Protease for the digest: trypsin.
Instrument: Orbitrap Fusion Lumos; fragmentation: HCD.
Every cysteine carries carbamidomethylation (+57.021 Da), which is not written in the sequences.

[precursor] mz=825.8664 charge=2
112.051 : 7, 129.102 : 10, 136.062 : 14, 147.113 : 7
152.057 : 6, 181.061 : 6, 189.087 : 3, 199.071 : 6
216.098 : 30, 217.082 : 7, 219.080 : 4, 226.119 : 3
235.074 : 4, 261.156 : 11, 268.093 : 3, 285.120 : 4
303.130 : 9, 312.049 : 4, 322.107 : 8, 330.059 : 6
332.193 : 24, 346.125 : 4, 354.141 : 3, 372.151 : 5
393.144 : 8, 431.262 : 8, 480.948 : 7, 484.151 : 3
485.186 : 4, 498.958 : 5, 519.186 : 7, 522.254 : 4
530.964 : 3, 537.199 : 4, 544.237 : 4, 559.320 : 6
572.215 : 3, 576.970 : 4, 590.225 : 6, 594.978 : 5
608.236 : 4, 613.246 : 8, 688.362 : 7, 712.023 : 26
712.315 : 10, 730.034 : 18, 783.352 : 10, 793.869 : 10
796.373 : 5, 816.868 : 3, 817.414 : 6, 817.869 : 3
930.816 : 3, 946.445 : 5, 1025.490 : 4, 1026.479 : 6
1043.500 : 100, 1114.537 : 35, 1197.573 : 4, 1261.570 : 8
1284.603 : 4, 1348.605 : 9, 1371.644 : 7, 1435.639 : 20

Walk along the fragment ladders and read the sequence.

The precursor ion at m/z 825.8664 carries charge 2+, so its neutral mass is 1649.718 Da.

From the C-terminus, the y series, with water plus one proton (19.018) as its origin:
y1 147.113: +128.095 = K
y2 261.156: +114.043 = N
y3 332.193: +71.037 = A
y4 431.262: +99.069 = V
y5 559.320: +128.058 = Q
y6 688.362: +129.042 = E
y8 946.445: +258.083 = perhaps E + E
y9 1043.500: +97.055 = P
y10 1114.537: +71.037 = A
y11 1261.570: +147.033 = M(+15.99)
y12 1348.605: +87.035 = S
y13 1435.639: +87.034 = S
Taking the last y ion from MH+ leaves 215.09 = a gap consistent with N + T, or Q + S

b ions read from the N-terminal end; the starting point is a proton (1.007):
b2 216.098: +215.091 = a gap consistent with N + T, or Q + S
b3 303.130: +87.032 = S
b5 537.199: +234.069 = a gap consistent with M(+15.99) + S
b6 608.236: +71.037 = A

So far the sequence reads [gap 215.091]SSM[Oxidation]AP[gap 258.083]EQVANK, with masses in place of the unread parts.

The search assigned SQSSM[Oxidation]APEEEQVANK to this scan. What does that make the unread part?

Gap 215.091 -> SQ (215.091)
Gap 258.083 -> EE (258.085)
The whole peptide comes to 1649.720 Da, against 1649.718 measured.

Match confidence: 0.99
Peak annotations:
  129.102 y1-H2O
  147.113 y1
  199.071 b2-NH3
  216.098 b2
  219.080 int(M[Oxidation]A)
  235.074 int(SM[Oxidation])
  261.156 y2
  285.120 b3-H2O
  303.130 b3
  322.107 int(SSM[Oxidation])
  332.193 y3
  372.151 b4-H2O
  393.144 int(SSM[Oxidation]A)
  431.262 y4
  485.186 int(PEEE)
  519.186 b5-H2O
  522.254 y9^2
  537.199 b5
  544.237 b6-CH4SO
  559.320 y5
  590.225 b6-H2O
  608.236 b6
  613.246 int(PEEEQ)
  688.362 y6
  712.315 int(PEEEQV)
  793.869 parent-CH4SO^2
  816.868 parent-H2O^2
  946.445 y8
  1025.490 y9-H2O
  1026.479 y9-NH3
  1043.500 y9
  1114.537 y10
  1197.573 y11-CH4SO
  1261.570 y11
  1284.603 y12-CH4SO
  1348.605 y12
  1371.644 y13-CH4SO
  1435.639 y13